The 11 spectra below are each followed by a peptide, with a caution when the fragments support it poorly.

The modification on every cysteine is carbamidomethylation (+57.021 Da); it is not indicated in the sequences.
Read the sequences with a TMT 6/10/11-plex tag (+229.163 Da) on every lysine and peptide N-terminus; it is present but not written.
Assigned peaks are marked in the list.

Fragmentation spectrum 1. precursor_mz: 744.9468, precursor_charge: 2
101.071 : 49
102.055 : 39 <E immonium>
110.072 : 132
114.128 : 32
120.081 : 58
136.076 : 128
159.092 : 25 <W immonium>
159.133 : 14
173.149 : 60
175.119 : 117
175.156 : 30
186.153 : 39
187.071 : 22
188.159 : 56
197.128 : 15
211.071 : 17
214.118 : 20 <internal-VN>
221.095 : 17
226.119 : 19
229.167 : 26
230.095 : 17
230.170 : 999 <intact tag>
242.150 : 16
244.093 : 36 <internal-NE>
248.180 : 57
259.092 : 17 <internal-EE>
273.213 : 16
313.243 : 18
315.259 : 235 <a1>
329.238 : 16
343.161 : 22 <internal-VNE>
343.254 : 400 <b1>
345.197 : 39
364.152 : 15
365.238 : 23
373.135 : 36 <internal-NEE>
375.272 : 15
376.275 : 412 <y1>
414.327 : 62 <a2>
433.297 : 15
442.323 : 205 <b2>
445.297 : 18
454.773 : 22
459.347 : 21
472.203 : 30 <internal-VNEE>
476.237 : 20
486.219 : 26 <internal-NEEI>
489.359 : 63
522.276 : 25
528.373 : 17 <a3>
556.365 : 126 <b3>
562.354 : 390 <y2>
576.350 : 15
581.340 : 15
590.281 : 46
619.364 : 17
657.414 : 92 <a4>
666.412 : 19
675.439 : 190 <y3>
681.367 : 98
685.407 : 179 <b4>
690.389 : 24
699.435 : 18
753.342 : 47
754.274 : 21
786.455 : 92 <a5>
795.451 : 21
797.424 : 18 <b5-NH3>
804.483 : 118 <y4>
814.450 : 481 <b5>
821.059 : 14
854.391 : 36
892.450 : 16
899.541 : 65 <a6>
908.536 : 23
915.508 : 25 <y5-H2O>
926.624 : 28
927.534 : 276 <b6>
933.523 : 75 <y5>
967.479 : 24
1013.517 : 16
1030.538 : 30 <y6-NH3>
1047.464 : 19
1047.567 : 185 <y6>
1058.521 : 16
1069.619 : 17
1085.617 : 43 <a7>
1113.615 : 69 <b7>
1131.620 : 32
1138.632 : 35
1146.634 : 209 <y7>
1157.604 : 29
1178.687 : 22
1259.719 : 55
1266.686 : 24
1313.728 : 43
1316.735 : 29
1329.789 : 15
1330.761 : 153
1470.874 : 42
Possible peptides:
1. LVNEEIWK: 0.99
Mods: only the fixed ones
Monoisotopic mass: 1487.8754 Da
Precursor mass error: +2.5 ppm
Measured neutral mass: 1487.879 Da

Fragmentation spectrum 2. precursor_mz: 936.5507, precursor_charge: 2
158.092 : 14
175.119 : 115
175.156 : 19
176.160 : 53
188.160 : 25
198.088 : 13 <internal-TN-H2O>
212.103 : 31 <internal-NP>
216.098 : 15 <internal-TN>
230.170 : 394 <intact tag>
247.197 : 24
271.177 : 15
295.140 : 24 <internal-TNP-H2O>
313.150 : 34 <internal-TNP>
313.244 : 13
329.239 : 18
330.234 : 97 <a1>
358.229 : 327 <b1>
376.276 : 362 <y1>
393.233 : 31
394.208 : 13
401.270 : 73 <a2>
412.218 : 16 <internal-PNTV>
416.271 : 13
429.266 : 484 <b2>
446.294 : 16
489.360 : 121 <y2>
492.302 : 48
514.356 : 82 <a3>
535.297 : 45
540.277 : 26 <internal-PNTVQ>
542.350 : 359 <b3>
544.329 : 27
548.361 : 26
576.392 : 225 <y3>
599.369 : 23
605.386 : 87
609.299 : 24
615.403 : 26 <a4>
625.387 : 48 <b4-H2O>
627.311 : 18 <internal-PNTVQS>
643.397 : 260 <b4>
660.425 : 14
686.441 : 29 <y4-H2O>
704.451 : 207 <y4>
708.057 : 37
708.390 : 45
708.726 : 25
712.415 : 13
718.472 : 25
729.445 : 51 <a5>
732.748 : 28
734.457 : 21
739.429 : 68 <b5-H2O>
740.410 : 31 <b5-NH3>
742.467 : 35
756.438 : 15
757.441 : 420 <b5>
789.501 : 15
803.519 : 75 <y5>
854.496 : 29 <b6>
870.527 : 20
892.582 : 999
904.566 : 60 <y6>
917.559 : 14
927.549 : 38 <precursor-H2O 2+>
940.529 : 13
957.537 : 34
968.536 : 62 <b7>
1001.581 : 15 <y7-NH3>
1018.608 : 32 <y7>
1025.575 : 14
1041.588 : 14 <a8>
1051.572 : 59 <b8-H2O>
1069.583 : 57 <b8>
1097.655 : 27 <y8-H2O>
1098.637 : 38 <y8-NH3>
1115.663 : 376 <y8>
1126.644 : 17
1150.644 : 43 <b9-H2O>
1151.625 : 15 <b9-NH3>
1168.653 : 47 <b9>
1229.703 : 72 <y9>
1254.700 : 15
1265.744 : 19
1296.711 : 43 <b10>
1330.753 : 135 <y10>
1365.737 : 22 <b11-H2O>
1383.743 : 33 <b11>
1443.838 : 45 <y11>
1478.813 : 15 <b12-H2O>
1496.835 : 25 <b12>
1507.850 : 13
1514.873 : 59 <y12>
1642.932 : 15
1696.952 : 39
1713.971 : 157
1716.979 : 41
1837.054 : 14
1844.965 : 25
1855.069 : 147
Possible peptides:
1. QAITNPNTVQSIK: 0.99
Mods: only the fixed ones
Monoisotopic mass: 1871.0882 Da
Precursor mass error: -0.7 ppm
Measured neutral mass: 1871.087 Da

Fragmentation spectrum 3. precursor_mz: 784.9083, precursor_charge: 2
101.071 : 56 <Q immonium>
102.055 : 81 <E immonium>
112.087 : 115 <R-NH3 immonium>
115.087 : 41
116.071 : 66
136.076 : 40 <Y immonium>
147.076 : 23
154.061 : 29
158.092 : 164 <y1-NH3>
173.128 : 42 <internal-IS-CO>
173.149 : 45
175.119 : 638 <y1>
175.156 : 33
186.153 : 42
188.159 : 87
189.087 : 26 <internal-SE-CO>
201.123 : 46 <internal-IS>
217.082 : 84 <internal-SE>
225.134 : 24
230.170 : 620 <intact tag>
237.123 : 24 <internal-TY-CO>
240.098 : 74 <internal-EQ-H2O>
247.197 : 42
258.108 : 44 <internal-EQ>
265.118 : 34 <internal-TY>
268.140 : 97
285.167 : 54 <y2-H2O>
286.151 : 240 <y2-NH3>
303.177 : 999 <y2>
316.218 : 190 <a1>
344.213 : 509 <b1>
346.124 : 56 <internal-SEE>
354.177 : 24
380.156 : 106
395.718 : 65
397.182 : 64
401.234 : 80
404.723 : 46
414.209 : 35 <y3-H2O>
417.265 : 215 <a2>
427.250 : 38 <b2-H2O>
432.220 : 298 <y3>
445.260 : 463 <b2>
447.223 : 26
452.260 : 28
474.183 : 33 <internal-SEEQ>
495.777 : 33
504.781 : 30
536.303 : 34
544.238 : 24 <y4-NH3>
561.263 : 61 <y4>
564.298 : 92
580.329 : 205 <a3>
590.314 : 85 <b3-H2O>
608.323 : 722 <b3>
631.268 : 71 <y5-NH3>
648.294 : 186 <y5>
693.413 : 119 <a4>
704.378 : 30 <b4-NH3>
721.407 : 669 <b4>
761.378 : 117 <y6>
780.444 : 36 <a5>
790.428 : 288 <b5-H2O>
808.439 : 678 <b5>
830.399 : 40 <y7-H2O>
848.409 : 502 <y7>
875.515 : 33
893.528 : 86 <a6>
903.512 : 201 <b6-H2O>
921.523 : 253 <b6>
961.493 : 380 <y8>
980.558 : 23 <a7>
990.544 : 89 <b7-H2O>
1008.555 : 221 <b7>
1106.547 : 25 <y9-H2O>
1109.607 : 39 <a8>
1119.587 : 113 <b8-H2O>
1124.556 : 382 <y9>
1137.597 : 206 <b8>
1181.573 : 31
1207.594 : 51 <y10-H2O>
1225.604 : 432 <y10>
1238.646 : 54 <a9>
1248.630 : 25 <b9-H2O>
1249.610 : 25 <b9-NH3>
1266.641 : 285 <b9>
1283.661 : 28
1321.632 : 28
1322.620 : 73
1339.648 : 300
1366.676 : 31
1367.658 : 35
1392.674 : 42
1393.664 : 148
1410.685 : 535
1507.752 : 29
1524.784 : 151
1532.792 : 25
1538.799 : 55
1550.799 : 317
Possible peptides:
1. NTYISISEEQR: 0.99
Mods: only the fixed ones
Monoisotopic mass: 1567.8045 Da
Precursor mass error: -1.6 ppm
Measured neutral mass: 1567.802 Da

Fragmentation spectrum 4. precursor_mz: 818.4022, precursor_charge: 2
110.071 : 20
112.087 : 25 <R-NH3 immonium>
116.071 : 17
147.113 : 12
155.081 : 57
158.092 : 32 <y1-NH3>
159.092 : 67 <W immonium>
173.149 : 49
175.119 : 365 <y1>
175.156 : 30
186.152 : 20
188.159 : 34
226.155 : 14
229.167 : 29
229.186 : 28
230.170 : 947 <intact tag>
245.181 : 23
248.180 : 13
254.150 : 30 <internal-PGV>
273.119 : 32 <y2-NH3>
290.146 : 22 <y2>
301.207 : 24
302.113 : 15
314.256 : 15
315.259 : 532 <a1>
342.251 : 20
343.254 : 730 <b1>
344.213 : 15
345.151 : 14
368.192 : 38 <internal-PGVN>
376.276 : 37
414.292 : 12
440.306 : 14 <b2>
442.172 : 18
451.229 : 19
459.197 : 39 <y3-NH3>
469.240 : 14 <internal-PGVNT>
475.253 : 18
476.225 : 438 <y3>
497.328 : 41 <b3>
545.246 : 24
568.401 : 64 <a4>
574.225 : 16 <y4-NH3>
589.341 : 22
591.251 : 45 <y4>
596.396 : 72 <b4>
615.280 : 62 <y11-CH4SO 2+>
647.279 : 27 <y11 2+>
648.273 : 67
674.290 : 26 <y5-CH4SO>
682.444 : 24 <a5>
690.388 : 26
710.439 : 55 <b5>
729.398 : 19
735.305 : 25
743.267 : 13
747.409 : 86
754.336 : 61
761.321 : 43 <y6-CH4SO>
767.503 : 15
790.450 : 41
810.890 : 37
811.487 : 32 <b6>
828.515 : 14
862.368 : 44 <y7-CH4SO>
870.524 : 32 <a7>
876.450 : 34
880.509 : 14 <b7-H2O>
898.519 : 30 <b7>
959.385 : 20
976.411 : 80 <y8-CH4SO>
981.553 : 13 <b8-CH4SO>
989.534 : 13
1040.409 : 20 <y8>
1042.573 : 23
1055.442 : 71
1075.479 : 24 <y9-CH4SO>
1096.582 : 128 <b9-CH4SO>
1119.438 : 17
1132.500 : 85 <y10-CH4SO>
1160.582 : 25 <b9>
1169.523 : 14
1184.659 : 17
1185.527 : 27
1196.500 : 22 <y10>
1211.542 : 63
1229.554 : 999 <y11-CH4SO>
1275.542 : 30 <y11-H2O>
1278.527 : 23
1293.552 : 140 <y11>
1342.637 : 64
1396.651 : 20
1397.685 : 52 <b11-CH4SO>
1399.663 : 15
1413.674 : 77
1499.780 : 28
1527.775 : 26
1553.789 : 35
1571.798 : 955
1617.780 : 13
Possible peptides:
1. LPGVNTSM[Oxidation]DWDR: 0.99
Mods: oxidation on M8
Monoisotopic mass: 1634.7925 Da
Precursor mass error: -1.6 ppm
Measured neutral mass: 1634.790 Da

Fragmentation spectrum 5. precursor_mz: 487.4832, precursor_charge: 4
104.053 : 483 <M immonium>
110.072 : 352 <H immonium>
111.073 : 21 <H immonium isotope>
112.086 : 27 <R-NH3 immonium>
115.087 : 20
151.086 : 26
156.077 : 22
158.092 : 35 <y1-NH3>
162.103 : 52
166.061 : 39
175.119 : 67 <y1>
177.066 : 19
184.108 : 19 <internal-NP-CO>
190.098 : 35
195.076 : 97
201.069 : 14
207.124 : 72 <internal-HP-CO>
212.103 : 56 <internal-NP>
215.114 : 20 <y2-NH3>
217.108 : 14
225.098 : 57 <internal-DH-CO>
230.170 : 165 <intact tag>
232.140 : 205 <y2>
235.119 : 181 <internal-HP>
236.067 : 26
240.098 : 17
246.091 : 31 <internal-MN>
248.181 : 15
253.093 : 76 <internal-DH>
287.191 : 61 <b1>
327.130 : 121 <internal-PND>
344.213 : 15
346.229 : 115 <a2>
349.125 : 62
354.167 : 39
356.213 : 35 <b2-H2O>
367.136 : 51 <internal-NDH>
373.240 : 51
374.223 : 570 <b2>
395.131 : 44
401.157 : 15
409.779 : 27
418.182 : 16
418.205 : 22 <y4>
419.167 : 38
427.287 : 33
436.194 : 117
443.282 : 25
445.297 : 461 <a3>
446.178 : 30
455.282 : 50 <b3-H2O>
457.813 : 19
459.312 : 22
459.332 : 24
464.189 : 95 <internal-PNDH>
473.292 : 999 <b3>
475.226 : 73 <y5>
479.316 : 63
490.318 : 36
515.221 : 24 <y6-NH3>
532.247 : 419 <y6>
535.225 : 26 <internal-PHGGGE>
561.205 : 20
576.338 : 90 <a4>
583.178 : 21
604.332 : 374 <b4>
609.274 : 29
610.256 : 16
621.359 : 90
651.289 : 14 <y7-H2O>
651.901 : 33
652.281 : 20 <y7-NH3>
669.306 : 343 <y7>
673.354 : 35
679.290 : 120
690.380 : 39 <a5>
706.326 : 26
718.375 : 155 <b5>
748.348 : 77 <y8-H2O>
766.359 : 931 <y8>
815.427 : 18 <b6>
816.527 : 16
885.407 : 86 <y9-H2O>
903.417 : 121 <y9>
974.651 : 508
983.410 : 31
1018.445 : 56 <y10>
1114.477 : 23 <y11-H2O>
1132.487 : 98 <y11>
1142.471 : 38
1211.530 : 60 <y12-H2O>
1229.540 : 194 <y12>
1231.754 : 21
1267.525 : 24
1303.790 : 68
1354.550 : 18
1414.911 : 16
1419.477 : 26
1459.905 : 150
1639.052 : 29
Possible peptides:
1. GSVMNPNDHPHGGGEGR: 0.99
Mods: only the fixed ones
Monoisotopic mass: 1945.9016 Da
Precursor mass error: +1.1 ppm
Measured neutral mass: 1945.904 Da

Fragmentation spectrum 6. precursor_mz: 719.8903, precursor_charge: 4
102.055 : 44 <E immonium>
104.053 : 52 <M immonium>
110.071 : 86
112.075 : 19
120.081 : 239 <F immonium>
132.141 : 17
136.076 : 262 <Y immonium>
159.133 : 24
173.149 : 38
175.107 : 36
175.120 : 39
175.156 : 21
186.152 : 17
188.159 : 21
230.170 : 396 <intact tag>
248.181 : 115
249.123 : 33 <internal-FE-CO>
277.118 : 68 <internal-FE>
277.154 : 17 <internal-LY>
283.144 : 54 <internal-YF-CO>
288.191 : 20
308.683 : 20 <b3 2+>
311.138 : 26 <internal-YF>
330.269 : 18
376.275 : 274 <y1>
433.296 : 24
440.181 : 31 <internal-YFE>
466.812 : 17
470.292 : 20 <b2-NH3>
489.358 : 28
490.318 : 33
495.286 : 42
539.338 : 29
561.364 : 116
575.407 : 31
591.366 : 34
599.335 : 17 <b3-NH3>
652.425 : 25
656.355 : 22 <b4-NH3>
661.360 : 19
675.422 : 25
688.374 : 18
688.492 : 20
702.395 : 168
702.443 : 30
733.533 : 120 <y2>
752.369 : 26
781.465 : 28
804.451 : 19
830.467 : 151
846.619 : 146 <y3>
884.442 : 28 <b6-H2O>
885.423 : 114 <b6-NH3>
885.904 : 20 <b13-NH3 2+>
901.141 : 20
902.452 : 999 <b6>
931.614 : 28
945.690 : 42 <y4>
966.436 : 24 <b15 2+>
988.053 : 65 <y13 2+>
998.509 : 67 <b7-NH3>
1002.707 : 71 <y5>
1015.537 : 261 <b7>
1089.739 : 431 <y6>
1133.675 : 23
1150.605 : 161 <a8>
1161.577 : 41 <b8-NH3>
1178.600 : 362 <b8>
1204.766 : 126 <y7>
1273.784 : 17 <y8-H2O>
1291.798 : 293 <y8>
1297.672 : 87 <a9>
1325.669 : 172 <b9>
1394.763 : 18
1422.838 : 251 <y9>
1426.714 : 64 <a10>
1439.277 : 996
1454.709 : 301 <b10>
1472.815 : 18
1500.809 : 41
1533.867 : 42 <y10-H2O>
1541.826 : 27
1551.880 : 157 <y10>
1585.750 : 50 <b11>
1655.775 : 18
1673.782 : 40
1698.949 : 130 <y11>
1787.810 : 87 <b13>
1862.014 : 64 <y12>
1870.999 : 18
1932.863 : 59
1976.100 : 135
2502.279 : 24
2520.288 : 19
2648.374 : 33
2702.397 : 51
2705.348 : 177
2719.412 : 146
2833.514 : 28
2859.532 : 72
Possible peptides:
1. TREGNDLYFEMSDSGVIKK: 0.99
Mods: only the fixed ones
Monoisotopic mass: 2875.5358 Da
Precursor mass error: -1.3 ppm
Measured neutral mass: 2875.532 Da

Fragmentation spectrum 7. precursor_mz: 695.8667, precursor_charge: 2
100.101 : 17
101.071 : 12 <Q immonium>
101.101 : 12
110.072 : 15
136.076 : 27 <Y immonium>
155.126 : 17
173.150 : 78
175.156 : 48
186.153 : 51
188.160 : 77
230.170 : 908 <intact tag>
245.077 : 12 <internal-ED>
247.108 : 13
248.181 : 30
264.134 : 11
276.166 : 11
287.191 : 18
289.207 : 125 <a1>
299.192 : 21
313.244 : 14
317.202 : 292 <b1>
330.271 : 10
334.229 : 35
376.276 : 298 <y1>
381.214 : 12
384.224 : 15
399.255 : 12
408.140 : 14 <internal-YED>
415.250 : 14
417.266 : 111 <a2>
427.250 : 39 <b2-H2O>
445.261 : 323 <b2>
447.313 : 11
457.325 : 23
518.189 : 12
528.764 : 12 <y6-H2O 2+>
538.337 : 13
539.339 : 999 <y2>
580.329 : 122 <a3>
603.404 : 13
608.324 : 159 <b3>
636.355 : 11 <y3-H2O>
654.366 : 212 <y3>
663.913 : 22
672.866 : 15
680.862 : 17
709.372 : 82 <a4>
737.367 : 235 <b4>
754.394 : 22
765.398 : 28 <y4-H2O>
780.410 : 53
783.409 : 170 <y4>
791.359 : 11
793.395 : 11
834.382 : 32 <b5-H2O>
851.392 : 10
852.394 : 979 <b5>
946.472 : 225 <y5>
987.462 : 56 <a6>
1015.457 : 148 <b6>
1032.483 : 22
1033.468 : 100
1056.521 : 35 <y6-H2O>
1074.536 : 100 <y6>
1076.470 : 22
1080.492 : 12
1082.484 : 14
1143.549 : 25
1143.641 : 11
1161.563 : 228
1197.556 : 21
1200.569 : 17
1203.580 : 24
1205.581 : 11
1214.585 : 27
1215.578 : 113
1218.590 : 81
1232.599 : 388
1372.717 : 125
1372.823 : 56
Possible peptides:
1. SQYEDYK: 0.99
Mods: only the fixed ones
Monoisotopic mass: 1389.7182 Da
Precursor mass error: +0.5 ppm
Measured neutral mass: 1389.719 Da

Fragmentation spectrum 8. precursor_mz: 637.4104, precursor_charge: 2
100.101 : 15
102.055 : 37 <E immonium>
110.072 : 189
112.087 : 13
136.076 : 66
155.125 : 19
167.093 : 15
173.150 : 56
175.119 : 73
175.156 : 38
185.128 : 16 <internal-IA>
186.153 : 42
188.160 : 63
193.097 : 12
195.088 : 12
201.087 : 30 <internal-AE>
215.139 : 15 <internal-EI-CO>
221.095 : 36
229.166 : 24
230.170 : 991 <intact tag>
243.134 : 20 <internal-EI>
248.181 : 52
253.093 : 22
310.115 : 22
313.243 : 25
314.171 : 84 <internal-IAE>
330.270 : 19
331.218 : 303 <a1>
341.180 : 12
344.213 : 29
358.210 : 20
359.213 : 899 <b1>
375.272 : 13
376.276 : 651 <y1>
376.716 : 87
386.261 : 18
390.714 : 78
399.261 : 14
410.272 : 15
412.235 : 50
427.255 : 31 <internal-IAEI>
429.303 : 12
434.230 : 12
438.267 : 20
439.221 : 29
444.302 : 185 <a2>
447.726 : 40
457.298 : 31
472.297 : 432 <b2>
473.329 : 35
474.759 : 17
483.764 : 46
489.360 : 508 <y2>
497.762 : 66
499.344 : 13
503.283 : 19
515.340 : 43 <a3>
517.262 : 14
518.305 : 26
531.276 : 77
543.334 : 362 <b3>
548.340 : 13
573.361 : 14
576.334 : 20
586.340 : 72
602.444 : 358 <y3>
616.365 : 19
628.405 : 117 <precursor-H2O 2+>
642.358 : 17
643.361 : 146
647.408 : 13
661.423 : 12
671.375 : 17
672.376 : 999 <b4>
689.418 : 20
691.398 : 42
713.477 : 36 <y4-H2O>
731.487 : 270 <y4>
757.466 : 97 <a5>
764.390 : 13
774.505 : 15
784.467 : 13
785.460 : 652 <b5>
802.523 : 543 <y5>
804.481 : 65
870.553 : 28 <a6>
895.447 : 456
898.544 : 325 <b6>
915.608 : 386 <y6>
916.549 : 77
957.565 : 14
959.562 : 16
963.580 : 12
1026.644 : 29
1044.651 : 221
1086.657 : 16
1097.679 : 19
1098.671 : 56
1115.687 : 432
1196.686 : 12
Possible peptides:
1. EIAEILK: 0.60
2. ELAELLK: 0.35
Measured neutral mass: 1272.806 Da

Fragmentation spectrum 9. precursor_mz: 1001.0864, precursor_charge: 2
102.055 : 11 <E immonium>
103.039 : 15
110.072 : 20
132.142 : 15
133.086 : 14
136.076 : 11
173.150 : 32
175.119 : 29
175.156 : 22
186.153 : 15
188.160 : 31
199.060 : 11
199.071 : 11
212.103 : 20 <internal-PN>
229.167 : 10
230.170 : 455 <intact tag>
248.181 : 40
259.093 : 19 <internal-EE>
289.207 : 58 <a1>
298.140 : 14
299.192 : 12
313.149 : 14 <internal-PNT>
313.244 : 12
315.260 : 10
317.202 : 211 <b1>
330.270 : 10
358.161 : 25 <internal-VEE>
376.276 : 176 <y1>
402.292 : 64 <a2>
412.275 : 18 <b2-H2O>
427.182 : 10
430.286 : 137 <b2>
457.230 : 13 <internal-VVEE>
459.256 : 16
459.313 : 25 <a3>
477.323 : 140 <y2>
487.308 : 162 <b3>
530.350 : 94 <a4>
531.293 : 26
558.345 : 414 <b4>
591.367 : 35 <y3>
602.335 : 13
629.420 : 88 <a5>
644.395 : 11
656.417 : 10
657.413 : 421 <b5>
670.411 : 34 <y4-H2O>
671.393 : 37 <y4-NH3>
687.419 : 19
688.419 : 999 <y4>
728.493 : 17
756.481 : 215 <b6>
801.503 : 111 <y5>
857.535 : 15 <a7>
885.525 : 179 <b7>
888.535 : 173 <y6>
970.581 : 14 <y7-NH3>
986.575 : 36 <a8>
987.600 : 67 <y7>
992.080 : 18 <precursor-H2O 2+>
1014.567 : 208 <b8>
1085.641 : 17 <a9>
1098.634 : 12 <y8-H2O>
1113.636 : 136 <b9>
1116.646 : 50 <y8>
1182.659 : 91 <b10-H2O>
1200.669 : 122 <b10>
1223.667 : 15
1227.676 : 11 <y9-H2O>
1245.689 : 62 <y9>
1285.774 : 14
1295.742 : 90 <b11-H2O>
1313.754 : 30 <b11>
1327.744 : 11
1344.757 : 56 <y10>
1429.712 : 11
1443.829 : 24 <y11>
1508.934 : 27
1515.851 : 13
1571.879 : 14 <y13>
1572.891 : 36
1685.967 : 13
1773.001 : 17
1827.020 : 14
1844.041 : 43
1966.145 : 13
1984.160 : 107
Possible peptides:
1. SLGAVVEEVSLPNTK: 0.99
Mods: only the fixed ones
Monoisotopic mass: 2000.1560 Da
Precursor mass error: +1.1 ppm
Measured neutral mass: 2000.158 Da

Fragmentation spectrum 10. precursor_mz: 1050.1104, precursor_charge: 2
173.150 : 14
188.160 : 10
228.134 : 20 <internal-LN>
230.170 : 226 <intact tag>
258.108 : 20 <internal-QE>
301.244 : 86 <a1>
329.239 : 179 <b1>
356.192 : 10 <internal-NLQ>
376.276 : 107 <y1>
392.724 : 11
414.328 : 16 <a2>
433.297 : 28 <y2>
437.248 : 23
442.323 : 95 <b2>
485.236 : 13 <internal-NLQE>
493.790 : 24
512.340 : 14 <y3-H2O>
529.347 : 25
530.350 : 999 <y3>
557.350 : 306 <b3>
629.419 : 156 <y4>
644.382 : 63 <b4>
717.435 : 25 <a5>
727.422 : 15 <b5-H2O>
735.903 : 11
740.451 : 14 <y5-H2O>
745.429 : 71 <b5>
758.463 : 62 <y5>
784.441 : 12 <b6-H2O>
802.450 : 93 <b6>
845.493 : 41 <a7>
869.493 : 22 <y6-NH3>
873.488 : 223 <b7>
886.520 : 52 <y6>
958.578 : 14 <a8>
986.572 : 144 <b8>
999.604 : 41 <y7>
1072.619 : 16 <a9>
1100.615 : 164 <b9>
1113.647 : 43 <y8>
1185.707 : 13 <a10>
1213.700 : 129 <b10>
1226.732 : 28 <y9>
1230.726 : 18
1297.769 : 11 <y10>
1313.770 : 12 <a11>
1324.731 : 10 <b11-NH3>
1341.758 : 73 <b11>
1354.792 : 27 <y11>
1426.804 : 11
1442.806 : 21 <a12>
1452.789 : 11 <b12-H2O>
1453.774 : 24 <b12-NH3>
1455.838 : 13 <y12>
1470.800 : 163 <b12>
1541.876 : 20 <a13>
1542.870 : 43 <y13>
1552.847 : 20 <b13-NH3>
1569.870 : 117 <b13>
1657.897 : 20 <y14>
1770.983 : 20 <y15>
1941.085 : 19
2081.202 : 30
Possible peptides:
1. VIDSTGALNLQEVPGK: 0.99
Mods: only the fixed ones
Monoisotopic mass: 2098.2040 Da
Precursor mass error: +1.1 ppm
Measured neutral mass: 2098.206 Da

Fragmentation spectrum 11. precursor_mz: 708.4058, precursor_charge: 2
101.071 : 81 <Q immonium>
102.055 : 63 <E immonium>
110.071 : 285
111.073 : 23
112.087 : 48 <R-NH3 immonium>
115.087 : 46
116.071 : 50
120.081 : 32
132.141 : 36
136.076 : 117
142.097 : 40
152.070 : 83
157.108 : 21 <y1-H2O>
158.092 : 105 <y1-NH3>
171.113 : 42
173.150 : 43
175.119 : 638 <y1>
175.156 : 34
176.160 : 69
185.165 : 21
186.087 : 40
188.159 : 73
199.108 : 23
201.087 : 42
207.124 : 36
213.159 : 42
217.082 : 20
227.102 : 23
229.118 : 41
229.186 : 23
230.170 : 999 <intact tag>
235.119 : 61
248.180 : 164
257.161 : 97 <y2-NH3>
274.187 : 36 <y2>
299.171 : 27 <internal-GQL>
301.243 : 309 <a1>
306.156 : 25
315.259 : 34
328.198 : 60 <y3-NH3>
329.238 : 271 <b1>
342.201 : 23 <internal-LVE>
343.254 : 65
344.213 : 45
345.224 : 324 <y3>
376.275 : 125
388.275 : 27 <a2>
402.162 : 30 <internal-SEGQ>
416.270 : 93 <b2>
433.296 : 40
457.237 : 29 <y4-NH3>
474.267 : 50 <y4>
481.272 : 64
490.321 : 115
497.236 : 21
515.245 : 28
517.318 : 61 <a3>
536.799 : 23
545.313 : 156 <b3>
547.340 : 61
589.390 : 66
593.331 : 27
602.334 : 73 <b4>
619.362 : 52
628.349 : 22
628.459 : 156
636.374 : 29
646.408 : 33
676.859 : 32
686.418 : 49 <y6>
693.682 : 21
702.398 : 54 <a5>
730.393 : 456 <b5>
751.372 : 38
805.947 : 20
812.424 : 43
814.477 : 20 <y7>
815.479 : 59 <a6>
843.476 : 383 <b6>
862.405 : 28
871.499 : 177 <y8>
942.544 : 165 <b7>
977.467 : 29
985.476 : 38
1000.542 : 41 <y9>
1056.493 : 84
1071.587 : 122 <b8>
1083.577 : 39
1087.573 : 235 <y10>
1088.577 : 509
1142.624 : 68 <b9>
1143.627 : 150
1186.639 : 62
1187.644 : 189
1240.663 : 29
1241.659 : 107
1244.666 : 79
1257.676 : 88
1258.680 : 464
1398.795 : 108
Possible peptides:
1. VSEGQLVEAVR: 0.99
Mods: only the fixed ones
Monoisotopic mass: 1414.7983 Da
Precursor mass error: -0.9 ppm
Measured neutral mass: 1414.797 Da

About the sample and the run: The sample was sourced from Staphylococcus aureus. Proteins were digested with trypsin. The experiment used Q Exactive as its mass spectrometer.